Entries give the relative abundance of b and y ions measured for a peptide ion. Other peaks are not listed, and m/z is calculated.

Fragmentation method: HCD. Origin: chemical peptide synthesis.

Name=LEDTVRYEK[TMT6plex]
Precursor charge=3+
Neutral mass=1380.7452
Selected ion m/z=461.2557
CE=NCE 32
> <243.134, 90> [b2]
> <358.161, 10> [b3]
> <376.276, 50> [y1]
> <412.745, 40> [y4^2+]
> <462.279, 130> [y5^2+]
> <505.318, 30> [y2]
> <512.803, 280> [y6^2+]
> <570.317, 999> [y7^2+]
> <634.838, 829> [y8^2+]
> <668.382, 60> [y3]

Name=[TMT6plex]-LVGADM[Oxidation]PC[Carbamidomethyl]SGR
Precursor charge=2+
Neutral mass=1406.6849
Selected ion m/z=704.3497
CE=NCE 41
> <175.119, 356> [y1]
> <232.140, 110> [y2]
> <319.172, 110> [y3]
> <343.254, 862> [b1]
> <442.323, 329> [b2]
> <479.203, 41> [y4]
> <499.344, 205> [b3]
> <570.381, 192> [b4]
> <576.256, 329> [y5]
> <685.408, 999> [b5]
> <723.291, 41> [y6]
> <832.444, 55> [b6]
> <1233.581, 14> [b10]

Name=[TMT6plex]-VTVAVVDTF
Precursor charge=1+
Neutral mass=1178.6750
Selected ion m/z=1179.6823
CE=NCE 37
> <267.134, 10> [y2]
> <329.239, 320> [b1]
> <430.286, 519> [b2]
> <529.355, 559> [b3]
> <600.392, 999> [b4]
> <699.460, 370> [b5]
> <798.529, 70> [b6]
> <913.556, 140> [b7]

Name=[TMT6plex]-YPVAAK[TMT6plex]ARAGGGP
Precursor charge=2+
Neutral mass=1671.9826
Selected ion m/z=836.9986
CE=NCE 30
> <393.234, 999> [b1]
> <490.286, 30> [b2]
> <585.310, 40> [y7]
> <589.355, 80> [b3]
> <640.885, 609> [y12^2+]
> <658.416, 90> [b8^2+]
> <660.392, 40> [b4]
> <693.935, 40> [b9^2+]
> <731.429, 30> [b5]
> <750.956, 50> [b11^2+]
> <779.467, 80> [b12^2+]
> <942.568, 30> [y8]
> <1013.605, 70> [y9]
> <1084.642, 80> [y10]
> <1183.711, 50> [y11]
> <1280.764, 759> [y12]

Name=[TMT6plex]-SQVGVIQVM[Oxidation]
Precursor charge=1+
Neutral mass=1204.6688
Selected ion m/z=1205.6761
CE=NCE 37
> <166.053, 40> [y1]
> <265.122, 30> [y2]
> <317.202, 190> [b1]
> <445.261, 549> [b2]
> <544.329, 330> [b3]
> <601.351, 999> [b4]
> <700.419, 879> [b5]
> <813.503, 420> [b6]
> <941.562, 330> [b7]
> <1040.630, 50> [b8]

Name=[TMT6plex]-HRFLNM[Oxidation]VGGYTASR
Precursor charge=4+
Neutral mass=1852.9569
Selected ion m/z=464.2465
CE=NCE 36
> <175.119, 310> [y1]
> <217.622, 20> [y4^2+]
> <262.151, 120> [y2]
> <299.847, 80> [b5^3+]
> <333.188, 250> [y3]
> <348.859, 50> [b6^3+]
> <392.245, 60> [b4^2+]
> <434.236, 340> [y4]
> <449.266, 999> [b5^2+]
> <522.784, 330> [b6^2+]
> <572.318, 30> [b7^2+]
> <600.829, 100> [b8^2+]
> <629.340, 150> [b9^2+]
> <654.321, 130> [y6]
> <710.872, 10> [b10^2+]
> <711.342, 130> [y7]
> <897.526, 20> [b5]